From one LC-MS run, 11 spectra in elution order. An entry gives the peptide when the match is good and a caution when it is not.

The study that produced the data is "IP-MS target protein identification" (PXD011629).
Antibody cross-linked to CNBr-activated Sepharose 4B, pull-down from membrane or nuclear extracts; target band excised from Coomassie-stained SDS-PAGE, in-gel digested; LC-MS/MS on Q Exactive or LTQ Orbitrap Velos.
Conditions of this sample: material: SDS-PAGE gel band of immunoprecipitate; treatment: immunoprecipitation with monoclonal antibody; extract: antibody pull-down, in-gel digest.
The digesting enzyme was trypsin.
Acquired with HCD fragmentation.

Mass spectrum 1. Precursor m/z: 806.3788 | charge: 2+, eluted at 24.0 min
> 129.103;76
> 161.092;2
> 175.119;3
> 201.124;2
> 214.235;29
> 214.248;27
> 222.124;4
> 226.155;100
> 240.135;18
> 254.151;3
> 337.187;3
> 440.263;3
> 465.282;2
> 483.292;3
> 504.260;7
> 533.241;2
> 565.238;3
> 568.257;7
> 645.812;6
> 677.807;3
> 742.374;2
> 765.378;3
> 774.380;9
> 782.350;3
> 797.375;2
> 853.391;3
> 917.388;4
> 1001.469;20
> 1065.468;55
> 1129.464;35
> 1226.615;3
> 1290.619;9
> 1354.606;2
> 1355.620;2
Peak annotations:
ion	m/z
y(1) +R	175.119
y(4) +M[Oxidation]M[Oxidation]V	568.257
y(7) +AYD	917.388
y(9) +PD	1129.464
y(9) 2+	565.238
y(11) +PK	1354.606
y(11) 2+	677.807
b(4)	483.292
y(4)-CH4SO	504.260
y(6)-CH4SO	782.350
y(7)-CH4SO	853.391
y(9)-CH4SO	1065.468
y(11)-CH4SO	1290.619
y(11)-CH4SO 2+	645.812
b(2)-H2O	240.135
b(3)-H2O	337.187
b(4)-H2O	465.282
precursor-CH4SO 2+	774.380
precursor-H2O 2+	797.375
y(11) isotope	1355.620
Candidate peptides:
* EKPKPDAYDM[Oxidation]M[Oxidation]VR - probable
Elemental formula: C68H110N18O23S2
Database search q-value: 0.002
Measured neutral mass: 1610.743 Da

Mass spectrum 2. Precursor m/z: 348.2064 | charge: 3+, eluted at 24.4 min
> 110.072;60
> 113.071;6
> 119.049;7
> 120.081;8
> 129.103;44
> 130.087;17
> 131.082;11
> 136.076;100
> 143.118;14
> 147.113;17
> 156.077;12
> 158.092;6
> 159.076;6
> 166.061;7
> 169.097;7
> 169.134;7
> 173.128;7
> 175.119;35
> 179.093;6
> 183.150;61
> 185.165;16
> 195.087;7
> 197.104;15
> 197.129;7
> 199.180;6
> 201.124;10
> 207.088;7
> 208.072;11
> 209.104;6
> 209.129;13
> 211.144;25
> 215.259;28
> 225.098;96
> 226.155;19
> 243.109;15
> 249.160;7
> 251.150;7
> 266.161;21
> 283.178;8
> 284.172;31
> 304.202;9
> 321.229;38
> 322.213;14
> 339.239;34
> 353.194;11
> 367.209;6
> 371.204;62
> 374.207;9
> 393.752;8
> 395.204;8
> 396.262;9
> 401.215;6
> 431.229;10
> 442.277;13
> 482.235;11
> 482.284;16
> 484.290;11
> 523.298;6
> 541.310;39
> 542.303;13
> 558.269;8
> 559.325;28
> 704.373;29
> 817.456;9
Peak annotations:
ion	m/z
y(1) +K	147.113
y(2) +H	284.172
y(3) +S	371.204
y(4) +I	484.290
y(5) +G	541.310
y(6) +Y	704.373
y(7) +L	817.456
b(2) +KP	226.155
b(3) +L	339.239
b(5) +YG	559.325
y(1)-H2O	129.103
y(1)-NH3	130.087
y(2)-H2O	266.161
y(3)-H2O	353.194
y(5)-H2O	523.298
b(2)-NH3	209.129
b(3)-H2O	321.229
b(3)-NH3	322.213
b(5)-NH3	542.303
int IS-CO	173.128
int PL-CO	183.150
int SH-CO	197.104
int IS	201.124
int SH-H2O	207.088
int PL	211.144
int SH	225.098
int PLY	374.207
int GISH	395.204
int PLYG	431.229
imm. H	110.072
imm. Y	136.076
Candidate peptides:
* KPLYGISHK - confident
Elemental formula: C49H79N13O12
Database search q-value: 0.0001
Measured neutral mass: 1041.597 Da

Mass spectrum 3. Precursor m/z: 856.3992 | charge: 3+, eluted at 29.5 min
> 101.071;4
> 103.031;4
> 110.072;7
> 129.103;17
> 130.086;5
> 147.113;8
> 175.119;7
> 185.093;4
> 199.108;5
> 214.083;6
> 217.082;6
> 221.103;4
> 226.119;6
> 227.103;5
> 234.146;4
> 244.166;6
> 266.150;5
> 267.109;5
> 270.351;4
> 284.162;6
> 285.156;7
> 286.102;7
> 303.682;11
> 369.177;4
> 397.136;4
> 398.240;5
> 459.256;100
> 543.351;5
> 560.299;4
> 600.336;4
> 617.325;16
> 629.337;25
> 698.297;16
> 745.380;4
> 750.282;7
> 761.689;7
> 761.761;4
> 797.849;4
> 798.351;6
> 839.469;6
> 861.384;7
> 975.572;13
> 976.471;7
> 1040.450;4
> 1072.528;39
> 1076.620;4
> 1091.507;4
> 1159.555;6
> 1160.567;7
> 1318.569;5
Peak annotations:
ion	m/z
y(1) +K	147.113
y(2) +S	234.146
y(6)	560.299
y(7) +G	617.325
y(8) +Q	745.380
y(11) +PTE	1072.528
y(12) +S	1159.555
b(2) +ES	217.082
b(7)	698.297
b(11)	1040.450
y(1)-H2O	129.103
y(1)-NH3	130.086
b(3)-H2O	286.102
int GPA	226.119
int PPA	266.150
int PEAA	369.177
imm. Q	101.071
y(12) isotope	1160.567
Candidate peptides:
* ESSEPPAPASSPEAASPTEQGPAGTSK - probable
Elemental formula: C106H167N29O45
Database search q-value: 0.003
Measured neutral mass: 2566.176 Da

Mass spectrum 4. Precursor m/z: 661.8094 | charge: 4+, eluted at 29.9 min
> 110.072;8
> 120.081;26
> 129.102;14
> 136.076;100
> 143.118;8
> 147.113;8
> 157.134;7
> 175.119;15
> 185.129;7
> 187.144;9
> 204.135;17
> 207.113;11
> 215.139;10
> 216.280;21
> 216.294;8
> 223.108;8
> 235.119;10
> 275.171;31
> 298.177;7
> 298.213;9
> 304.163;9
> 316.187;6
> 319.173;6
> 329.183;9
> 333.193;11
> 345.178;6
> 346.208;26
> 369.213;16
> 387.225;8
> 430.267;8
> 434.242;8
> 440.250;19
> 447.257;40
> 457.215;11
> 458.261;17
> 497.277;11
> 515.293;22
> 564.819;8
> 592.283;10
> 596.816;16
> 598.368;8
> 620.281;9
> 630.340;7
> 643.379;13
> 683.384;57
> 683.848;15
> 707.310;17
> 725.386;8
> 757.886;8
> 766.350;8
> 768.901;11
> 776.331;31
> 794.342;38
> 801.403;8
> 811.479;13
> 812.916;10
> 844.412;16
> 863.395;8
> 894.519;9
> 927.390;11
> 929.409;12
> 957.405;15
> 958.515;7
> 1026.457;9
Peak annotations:
ion	m/z
y(1) +R	175.119
y(3) +GS	319.173
y(5) +PV	515.293
y(7) +PA	683.384
y(8) +K	811.479
y(9) +M[Oxidation]	958.515
y(11) 2+ +PH	596.816
y(13) 2+ +SS	683.848
y(16) 2+ +SSF	844.412
b(4)	457.215
b(5) +Y	620.281
b(6) +S	707.310
b(7) +S	794.342
b(8) +Y	957.405
y(5)-H2O	497.277
y(7)-H2O 2+	333.193
y(9)-CH4SO	894.519
y(11)-CH4SO 2+	564.819
b(7)-H2O	776.331
a(5)	592.283
a(7)	766.350
a(8)	929.409
int PH	235.119
imm. H	110.072
imm. F	120.081
imm. Y	136.076
Candidate peptides:
* GRENYSSYSSFSSPHM[Oxidation]KPAPVGSR - confident
Elemental formula: C113H170N34O38S
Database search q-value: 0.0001
Measured neutral mass: 2643.208 Da

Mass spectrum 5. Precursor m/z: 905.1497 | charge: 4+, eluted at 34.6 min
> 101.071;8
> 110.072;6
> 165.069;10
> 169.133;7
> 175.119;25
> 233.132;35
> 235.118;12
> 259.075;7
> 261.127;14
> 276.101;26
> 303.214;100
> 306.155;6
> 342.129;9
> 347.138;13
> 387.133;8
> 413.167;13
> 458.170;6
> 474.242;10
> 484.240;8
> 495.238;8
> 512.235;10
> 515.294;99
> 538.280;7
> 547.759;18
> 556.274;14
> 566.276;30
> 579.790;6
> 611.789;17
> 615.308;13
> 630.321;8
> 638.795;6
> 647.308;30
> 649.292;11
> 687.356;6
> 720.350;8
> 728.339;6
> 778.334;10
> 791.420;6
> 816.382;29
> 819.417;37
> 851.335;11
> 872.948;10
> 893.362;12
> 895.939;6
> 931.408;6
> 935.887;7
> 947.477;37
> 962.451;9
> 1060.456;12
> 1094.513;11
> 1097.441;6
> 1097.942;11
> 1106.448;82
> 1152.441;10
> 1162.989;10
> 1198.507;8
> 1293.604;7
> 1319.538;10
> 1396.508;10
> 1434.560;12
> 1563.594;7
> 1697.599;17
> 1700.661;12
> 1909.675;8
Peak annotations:
ion	m/z
y(1) +R	175.119
y(2) +K	303.214
y(4) +PD	515.294
y(5) +D	630.321
y(7) +GE	816.382
y(8) +D	931.408
y(9) +E	1060.456
y(12) +SGD	1319.538
y(13) +D	1434.560
y(14) +E	1563.594
y(15) +H	1700.661
y(17) 2+ +AV	935.887
y(20) 2+ +PED	1106.448
y(21) 2+ +I	1162.989
y(22) 2+ +A	1198.507
b(2) +M[Oxidation]L	261.127
b(4) +PH	495.238
b(5) +A	566.276
b(7) +PG	720.350
b(8) +V	819.417
b(9) +Q	947.477
b(9) 2+	474.242
b(10) +M[Oxidation]	1094.513
b(10) 2+	547.759
b(11) 2+ +Q	611.789
b(12) +A	1293.604
b(12) 2+	647.308
y(20)-H2O 2+	1097.441
y(20)-NH3 2+	1097.942
b(12)-NH3 2+	638.795
a(2)	233.132
a(5)	538.280
a(8)	791.420
int PH	235.118
int QM[Oxidation]	276.101
int PHA	306.155
int PED	342.129
int M[Oxidation]QA	347.138
int PEDA	413.167
int PEDAV	512.235
int PEDAVH	649.292
imm. Q	101.071
imm. H	110.072
Candidate peptides:
* M[Oxidation]LPHAPGVQM[Oxidation]QAIPEDAVHEDSGDEDGEDPDKR - confident
Elemental formula: C148H229N43O59S2
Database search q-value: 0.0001
Measured neutral mass: 3616.570 Da

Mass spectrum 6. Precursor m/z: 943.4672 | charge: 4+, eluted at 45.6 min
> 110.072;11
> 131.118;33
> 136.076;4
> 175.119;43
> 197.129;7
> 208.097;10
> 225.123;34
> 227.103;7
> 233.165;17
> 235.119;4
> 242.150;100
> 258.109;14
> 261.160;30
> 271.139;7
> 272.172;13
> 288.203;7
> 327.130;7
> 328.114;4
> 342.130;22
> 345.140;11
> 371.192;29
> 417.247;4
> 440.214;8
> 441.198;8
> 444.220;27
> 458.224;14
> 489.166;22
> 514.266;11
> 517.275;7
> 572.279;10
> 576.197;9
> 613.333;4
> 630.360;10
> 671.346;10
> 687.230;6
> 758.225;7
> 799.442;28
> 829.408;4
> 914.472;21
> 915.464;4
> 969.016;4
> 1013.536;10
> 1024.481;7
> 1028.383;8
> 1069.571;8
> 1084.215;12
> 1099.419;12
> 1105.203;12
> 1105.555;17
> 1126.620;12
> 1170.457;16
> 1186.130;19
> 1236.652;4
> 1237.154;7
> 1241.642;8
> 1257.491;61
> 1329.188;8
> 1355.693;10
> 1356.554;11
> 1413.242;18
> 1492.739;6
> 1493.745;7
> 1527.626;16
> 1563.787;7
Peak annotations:
ion	m/z
y(1) +R	175.119
y(4) +PGD	444.220
y(5) +Q	572.279
y(6) +V	671.346
y(7) +K	799.442
y(8) +D	914.472
y(9) +V	1013.536
y(10) +L	1126.620
y(11) +D	1241.642
y(12) +N	1355.693
y(13) +H	1492.739
y(14) +A	1563.787
y(17) 2+ +ILF	969.016
y(21) 2+	1186.130
y(22) 2+ +T	1236.652
y(24) 2+ +GQ	1329.188
y(26) 2+ +PA	1413.242
y(30) 3+	1105.203
b(2) +LQ	242.150
b(3) +E	371.192
b(4) +S	458.224
b(2)-NH3	225.123
b(4)-H2O	440.214
b(4)-NH3	441.198
int PE	227.103
int LF-CO	233.165
int PH	235.119
int QE	258.109
int LF	261.160
int QES-H2O	327.130
int PED	342.130
int QES	345.140
int PEDM[Oxidation]	489.166
imm. H	110.072
y(22) 2+ isotope	1237.154
y(13) isotope	1493.745
Candidate peptides:
* LQESPEDM[Oxidation]PAGQTPHTVILFAHNDLVDKVQPGDR - confident
Elemental formula: C163H256N46O55S
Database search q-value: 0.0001
Measured neutral mass: 3769.840 Da

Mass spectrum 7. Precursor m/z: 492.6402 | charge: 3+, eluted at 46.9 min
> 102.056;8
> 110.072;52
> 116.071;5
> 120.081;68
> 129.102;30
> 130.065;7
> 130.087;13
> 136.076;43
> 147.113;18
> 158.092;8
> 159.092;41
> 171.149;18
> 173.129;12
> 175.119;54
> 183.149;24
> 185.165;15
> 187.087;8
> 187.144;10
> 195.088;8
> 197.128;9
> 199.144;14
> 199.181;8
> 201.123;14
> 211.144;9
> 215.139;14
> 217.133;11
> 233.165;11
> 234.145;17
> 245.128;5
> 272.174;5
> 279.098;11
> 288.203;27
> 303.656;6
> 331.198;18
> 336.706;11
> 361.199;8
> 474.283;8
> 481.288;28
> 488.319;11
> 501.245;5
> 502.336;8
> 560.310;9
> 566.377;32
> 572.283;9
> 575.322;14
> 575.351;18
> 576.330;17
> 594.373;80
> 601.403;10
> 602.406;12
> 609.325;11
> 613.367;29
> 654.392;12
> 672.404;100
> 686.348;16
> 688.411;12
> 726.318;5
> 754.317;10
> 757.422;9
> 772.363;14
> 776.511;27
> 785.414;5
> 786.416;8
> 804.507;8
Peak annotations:
ion	m/z
y(1) +R	175.119
y(2) +L	288.203
y(4) +TV	488.319
y(5) +S	575.351
y(6) +P	672.404
y(6) 2+	336.706
b(4)	481.288
b(5) +L	594.373
b(7) +PI	804.507
y(1)-NH3	158.092
y(6)-H2O	654.392
a(5)	566.377
a(7)	776.511
Candidate peptides:
* IRPNLPIPSTVLR - confident
Elemental formula: C67H118N20O17
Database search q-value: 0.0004
Measured neutral mass: 1474.899 Da
Looks chimeric with: ITREEGVLTLWR, charge 3, m/z 491.61; its peaks: b(2) 215.139, y(2) 361.199, y(3) 474.283, b(6) 686.348, y(5) 688.411, b(7) 785.414

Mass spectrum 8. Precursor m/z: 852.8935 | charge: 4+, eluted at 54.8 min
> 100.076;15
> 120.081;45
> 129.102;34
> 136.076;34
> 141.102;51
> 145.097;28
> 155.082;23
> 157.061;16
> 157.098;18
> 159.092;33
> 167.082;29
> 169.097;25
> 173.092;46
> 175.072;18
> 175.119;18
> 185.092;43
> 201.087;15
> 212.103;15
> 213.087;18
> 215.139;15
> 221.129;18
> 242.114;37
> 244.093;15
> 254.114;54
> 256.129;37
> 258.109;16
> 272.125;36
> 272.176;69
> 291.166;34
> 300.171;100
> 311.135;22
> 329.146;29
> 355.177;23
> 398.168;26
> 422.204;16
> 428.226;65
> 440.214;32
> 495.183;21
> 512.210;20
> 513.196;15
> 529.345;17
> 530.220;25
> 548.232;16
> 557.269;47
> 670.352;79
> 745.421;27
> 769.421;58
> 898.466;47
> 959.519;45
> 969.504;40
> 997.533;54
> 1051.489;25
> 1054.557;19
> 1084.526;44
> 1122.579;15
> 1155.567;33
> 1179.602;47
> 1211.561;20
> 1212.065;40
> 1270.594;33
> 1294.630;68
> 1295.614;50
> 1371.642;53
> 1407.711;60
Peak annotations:
ion	m/z
y(3) +SGK	291.166
y(4) +H	428.226
y(5) +E	557.269
y(6) +L	670.352
y(7) +V	769.421
y(8) +E	898.466
y(9) +A	969.504
y(10) +D	1084.526
y(11) +A	1155.567
y(12) +D	1270.594
y(13) +T	1371.642
y(21) 2+	1211.561
y(23) 2+ +PA	1295.614
b(2) +AT	173.092
b(6)	548.232
y(1)-H2O	129.102
b(2)-H2O	155.082
b(3)-H2O	242.114
b(4)-H2O	329.146
b(6)-H2O	530.220
a(2)	145.097
int PA-CO	141.102
int SS-H2O	157.061
int PS-CO	157.098
int PS-H2O	167.082
int PA	169.097
int SS	175.072
int PS	185.092
int AE	201.087
int NP	212.103
int PD	213.087
int PSS-H2O	254.114
int SPA	256.129
int ADA	258.109
int PSS	272.125
int PSSPA	440.214
imm. F	120.081
imm. Y	136.076
imm. W	159.092
y(21) 2+ isotope	1212.065
Candidate peptides:
* ATSSSNPSSPAPDWYKDFVTDADAEVLEHSGK - probable
Elemental formula: C148H218N38O55
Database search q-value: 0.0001
Measured neutral mass: 3407.545 Da

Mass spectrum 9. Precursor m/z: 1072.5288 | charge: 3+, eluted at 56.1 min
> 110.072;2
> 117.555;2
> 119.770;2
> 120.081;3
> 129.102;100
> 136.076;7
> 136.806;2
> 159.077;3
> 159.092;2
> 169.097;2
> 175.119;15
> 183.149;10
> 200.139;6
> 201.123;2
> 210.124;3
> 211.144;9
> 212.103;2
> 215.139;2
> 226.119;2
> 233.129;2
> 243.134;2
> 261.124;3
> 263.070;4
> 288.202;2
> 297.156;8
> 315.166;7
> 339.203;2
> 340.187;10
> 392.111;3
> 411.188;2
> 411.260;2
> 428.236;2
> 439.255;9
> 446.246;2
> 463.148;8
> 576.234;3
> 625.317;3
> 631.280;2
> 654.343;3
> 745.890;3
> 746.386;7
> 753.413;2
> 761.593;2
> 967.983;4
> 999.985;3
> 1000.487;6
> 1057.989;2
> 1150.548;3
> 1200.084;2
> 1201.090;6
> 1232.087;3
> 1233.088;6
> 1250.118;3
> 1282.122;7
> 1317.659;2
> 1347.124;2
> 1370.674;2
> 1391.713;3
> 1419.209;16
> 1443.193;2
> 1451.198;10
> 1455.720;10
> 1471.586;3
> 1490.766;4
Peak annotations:
ion	m/z
y(1) +R	175.119
y(3) +RD	446.246
y(13)	1490.766
y(13) 2+	745.890
y(17) 2+	999.985
y(20) 2+ +SVD	1150.548
y(21) 2+ +Y	1232.087
y(25) 2+	1451.198
b(3) +DAK	315.166
b(6) +PLE	654.343
b(7) +V	753.413
y(3)-H2O	428.236
y(5)-NH3	631.280
y(17)-CH4SO 2+	967.983
y(21)-CH4SO 2+	1200.084
y(25)-CH4SO 2+	1419.209
b(3)-H2O	297.156
a(2)	159.077
int PLE	340.187
int PLEV	439.255
imm. F	120.081
imm. Y	136.076
y(17) 2+ isotope	1000.487
Candidate peptides:
* DAKPLEVYSVDFM[Oxidation]VDNAQLGFLVSDRDR - probable
Elemental formula: C141H219N37O47S
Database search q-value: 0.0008
Measured neutral mass: 3214.565 Da

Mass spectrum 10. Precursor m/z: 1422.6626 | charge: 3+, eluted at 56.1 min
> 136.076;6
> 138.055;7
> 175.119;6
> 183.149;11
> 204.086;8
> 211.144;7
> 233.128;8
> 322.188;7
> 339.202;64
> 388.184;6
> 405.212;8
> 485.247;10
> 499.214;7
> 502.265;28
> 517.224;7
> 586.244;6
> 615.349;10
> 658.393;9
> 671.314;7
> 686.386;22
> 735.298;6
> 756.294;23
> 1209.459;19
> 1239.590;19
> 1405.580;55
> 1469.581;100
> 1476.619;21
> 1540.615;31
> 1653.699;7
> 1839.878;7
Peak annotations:
ion	m/z
y(1) +R	175.119
y(2) +F	322.188
y(3) +Y	485.247
y(5) +GE	671.314
y(10)	1209.459
y(12) +PY	1469.581
y(12) 2+	735.298
y(13) +A	1540.615
y(14) +L	1653.699
b(11)	1239.590
y(12)-CH4SO	1405.580
y(13)-CH4SO	1476.619
int PL-CO	183.149
int PL	211.144
int PLQ	339.202
int LQY	405.212
int PLQY	502.265
int PLQYL	615.349
int PLQYLA	686.386
imm. Y	136.076
Candidate peptides:
* LTDADAM[Oxidation]KYTIVVSATASDAAPLQYLAPYSGC[Carbamidomethyl]SM[Oxidation]GEYFR - possible
Measured neutral mass: 4264.966 Da

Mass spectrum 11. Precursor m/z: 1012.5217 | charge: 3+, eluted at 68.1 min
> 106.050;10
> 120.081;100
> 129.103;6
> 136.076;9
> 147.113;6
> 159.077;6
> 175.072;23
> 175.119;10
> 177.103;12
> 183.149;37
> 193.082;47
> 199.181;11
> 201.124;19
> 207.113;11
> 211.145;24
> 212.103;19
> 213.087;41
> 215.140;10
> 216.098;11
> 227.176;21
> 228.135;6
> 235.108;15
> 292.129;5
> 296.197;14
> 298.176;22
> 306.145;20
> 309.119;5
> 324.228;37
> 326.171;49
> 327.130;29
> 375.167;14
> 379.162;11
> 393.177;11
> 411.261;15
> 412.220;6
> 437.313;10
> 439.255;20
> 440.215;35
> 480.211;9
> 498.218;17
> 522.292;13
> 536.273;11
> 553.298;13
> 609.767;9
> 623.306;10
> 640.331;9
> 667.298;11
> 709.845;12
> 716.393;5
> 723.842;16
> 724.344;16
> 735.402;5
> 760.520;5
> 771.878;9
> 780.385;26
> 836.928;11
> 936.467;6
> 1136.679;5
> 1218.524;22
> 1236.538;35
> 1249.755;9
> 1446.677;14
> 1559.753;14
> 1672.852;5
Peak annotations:
ion	m/z
y(1) +S	106.050
y(2) +S	193.082
y(5) +TGF	498.218
y(9)	936.467
b(10)	1236.538
b(11) 2+ +P	667.298
b(12) +I	1446.677
b(12) 2+	723.842
b(13) +L	1559.753
b(13) 2+	780.385
b(14) +L	1672.852
b(14) 2+	836.928
y(2)-H2O	175.072
y(4)-H2O	379.162
y(5)-H2O	480.211
b(3)-H2O	327.130
b(4)-H2O	440.215
b(10)-H2O	1218.524
b(10)-H2O 2+	609.767
b(13)-NH3 2+	771.878
a(2)	216.098
int TG	159.077
int PI-CO	183.149
int IL-CO	199.181
int LS	201.124
int FS-CO	207.113
int PI	211.145
int NP	212.103
int PD	213.087
int TL	215.140
int IL	227.176
int LN	228.135
int FS	235.108
int GFS	292.129
int LSP	298.176
int TGF	306.145
int PIL	324.228
int PDI	326.171
int TGFS	393.177
int LSPI	411.261
int SLNP	412.220
int PILL	437.313
int PDII	439.255
imm. F	120.081
b(12) 2+ isotope	724.344
Candidate peptides:
* ENTLM[Oxidation]FM[Oxidation]HLSPILLLSLNPDIITGFSS - probable
Elemental formula: C137H219N31O42S2
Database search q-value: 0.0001
Measured neutral mass: 3034.543 Da